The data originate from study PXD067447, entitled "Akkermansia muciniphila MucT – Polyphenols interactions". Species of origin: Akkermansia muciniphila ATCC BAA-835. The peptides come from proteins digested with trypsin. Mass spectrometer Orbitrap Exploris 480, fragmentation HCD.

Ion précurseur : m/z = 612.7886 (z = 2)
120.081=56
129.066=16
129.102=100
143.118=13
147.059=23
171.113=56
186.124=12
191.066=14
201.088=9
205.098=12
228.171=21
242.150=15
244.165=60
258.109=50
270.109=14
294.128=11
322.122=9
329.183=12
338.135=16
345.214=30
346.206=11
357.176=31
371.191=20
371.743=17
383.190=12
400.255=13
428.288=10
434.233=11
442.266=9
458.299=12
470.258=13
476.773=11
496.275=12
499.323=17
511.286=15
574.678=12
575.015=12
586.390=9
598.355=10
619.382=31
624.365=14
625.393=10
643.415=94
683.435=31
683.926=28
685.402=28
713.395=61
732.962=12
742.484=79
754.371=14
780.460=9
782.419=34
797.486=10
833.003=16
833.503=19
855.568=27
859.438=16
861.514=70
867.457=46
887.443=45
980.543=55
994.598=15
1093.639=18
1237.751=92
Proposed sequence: TARDLGVC(+71.04)FGD (confidence 40%)
Measured neutral mass: 1223.563 Da
Identified fragments: b7 at 713.395, imm. F at 120.081, b8 at 887.443, a7 at 685.402, y3 at 338.135, y2 at 191.066